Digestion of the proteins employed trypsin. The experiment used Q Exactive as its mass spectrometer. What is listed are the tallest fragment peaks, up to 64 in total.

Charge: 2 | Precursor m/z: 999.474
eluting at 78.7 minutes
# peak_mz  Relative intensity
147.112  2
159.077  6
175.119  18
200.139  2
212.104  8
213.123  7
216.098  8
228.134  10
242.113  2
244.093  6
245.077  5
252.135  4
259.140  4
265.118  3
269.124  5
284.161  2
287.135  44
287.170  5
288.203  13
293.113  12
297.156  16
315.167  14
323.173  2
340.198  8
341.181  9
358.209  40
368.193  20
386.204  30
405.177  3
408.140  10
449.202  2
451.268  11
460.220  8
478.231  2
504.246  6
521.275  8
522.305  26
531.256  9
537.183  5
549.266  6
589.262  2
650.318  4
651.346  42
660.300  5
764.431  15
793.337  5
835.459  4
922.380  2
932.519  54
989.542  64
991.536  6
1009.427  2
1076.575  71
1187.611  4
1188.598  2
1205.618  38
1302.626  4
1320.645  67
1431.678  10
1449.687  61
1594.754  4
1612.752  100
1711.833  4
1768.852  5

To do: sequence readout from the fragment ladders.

The uncharged mass of the precursor at m/z 999.474 (2+) is 1996.933 Da.

y ions read from the C-terminal end; the starting point is water plus a proton (19.018):
y1 175.119: +156.101 = R
y2 288.203: +113.084 = L/I
y3 451.268: +163.065 = Y
y4 522.305: +71.037 = A
y5 651.346: +129.041 = E
y6 764.431: +113.085 = L/I
y7 835.459: +71.028 = A
y8 932.519: +97.060 = P
y9 989.542: +57.023 = G
y10 1076.575: +87.033 = S
y11 1205.618: +129.043 = E
y12 1320.645: +115.027 = D
y13 1449.687: +129.042 = E
y14 1612.752: +163.065 = Y
y15 1711.833: +99.081 = V
y16 1768.852: +57.019 = G
End of the y ladder to MH+: 229.09 = a mass that would fit D + N, or Q + T

With a proton (1.007) as the starting point, the b ladder from the N-terminus reads:
b2 159.077: +158.070 = a mass that would fit A + S, or G + T
b? 287.135: +128.058 = a mass that would fit Q, or A + G
b? 386.204: +99.069 = V
b? 549.266: +163.062 = Y
b? 793.337: +244.071 = a mass that would fit D + E, or M(+15.99) + P
b? 922.380: +129.043 = E

b 159.077 plus y 1768.852 differs from the neutral mass plus two protons by 71.02 = A

Result: [158.070 Da]AGVYEDESGPALEAYLR, incomplete where a mass is shown. Read L as L or I.

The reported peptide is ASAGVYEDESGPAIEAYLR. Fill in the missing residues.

AS weighs 158.069, for the gap of 158.070.
The peptide's calculated mass is 1996.938 Da.

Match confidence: almost certain
Marked peaks:
  159.077 b2
  175.119 y1
  212.104 b3-H2O
  216.098 SAG internal
  228.134 AGV internal
  242.113 SGP internal
  245.077 ED internal
  259.140 a4
  265.118 YE-CO internal
  269.124 b4-H2O
  287.135 b4
  288.203 y2
  293.113 YE internal
  315.167 SAGV internal
  358.209 a5
  368.193 b5-H2O
  386.204 b5
  408.140 YED internal
  449.202 GVYE internal
  451.268 y3
  521.275 a6
  522.305 y4
  531.256 b6-H2O
  537.183 YEDE internal
  549.266 b6
  651.346 y5
  660.300 b7-H2O
  764.431 y6
  793.337 b8
  835.459 y7
  922.380 b9
  932.519 y8
  989.542 y9
  1076.575 y10
  1187.611 y11-H2O
  1188.598 y11-NH3
  1205.618 y11
  1302.626 y12-H2O
  1320.645 y12
  1431.678 y13-H2O
  1449.687 y13
  1594.754 y14-H2O
  1612.752 y14
  1711.833 y15
  1768.852 y16